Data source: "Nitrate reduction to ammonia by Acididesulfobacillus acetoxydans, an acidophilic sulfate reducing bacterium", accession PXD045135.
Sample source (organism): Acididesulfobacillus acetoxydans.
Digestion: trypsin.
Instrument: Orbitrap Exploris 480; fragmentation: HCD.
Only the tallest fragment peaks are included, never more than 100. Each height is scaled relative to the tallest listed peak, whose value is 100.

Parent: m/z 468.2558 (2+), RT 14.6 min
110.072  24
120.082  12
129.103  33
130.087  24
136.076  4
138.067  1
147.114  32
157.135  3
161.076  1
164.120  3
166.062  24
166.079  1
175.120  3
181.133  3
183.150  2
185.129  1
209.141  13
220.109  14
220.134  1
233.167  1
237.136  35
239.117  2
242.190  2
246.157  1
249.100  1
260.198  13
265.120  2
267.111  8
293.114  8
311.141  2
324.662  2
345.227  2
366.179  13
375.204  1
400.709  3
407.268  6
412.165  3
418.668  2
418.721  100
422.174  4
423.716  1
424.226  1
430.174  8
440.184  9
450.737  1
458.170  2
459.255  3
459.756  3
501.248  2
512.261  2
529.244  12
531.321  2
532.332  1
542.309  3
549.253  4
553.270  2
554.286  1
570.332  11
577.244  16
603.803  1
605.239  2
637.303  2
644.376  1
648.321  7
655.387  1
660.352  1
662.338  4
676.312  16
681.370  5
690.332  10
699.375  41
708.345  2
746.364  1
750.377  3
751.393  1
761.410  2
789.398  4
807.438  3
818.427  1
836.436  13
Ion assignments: 147.114 = y1 | 260.198 = y2 | 407.268 = y3 | 570.332 = y4 | 699.375 = y5 | 836.436 = y6 | 418.721 = y6^2+ | 237.136 = b2 | 366.179 = b3 | 529.244 = b4 | 676.312 = b5 | 789.398 = b6 | 129.103 = y1-H2O | 130.087 = y1-NH3 | 242.190 = y2-H2O | 681.370 = y5-H2O | 818.427 = y6-H2O | 209.141 = a2 | 501.248 = a4 | 648.321 = a5 | 459.255 = parent-H2O^2+ | 239.117 = int HE-CO | 249.100 = int HE-H2O | 265.120 = int EY-CO | 267.111 = int HE | 293.114 = int EY | 311.141 = int YF | 412.165 = int HEY-H2O | 422.174 = int EYF-H2O | 424.226 = int YFL | 430.174 = int HEY | 440.184 = int EYF | 553.270 = int EYFL | 577.244 = int HEYF | 110.072 = immonium H | 120.082 = immonium F | 136.076 = immonium Y | 459.756 = parent-H2O^2+ isotope
Putative IDs:
#1 VHEYFLK (0.99)
Chemical formula: C46H66N10O11
Matched intensity: 80%
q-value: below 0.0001
From protein: Pyridoxal 5'-phosphate synthase subunit PdxT (pdxT, A0A8S0XUY0)
Residues: 172-178
Protein's organism: Acididesulfobacillus acetoxydans
Neutral mass: 934.497 Da
Stretches of unproven order: none